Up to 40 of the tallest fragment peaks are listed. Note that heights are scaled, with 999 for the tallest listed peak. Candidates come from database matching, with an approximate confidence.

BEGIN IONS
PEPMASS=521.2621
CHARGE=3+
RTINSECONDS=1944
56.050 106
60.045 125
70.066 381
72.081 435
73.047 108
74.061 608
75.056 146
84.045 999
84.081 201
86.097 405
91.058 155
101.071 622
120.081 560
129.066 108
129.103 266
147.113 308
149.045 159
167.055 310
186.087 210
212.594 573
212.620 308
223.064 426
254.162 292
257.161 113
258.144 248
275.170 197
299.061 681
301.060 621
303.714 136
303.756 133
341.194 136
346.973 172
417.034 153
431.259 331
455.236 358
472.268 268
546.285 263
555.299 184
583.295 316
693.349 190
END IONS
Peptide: RPSNQTGQFDGVQK
Match probability: 0.99
Molecular formula: C65H104N22O23
Theoretical neutral mass: 1560.7645 Da
Mass error: +0.0 ppm
Cleavages seen: 9 of 13
Source protein: Cell division protein FtsZ (ftsZ, A0A3F3GWZ9)
Protein's organism: Fructobacillus tropaeoli
Measured neutral mass: 1560.764 Da
Fragment matches:
60.045 → immonium S
70.066 → immonium P
72.081 → immonium V
74.061 → y1 2+
84.045 → immonium Q-NH3
84.081 → immonium K-NH3
101.071 → immonium Q
120.081 → immonium F
129.103 → y1-H2O
147.113 → y1
254.162 → b2
257.161 → y2-H2O
258.144 → y2-NH3
275.170 → y2
341.194 → b3
431.259 → y4
455.236 → b4
546.285 → y5
555.299 → a5
583.295 → b5
693.349 → y6

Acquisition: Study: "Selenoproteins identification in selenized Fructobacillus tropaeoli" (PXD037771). The sample was taken from Fructobacillus tropaeoli. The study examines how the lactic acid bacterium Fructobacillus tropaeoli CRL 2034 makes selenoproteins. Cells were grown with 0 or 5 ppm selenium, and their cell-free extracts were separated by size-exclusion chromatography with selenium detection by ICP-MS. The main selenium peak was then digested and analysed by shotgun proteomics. Conditions of this sample: strain: CRL 2034; material: cell-free extract; medium: MRSf; time: 24 h growth; extract: size-exclusion chromatography selenium peak fraction, trypsin digest. Proteolysis was carried out with trypsin. Mass spectrometer: Q Exactive HF. Fragmentation method: HCD.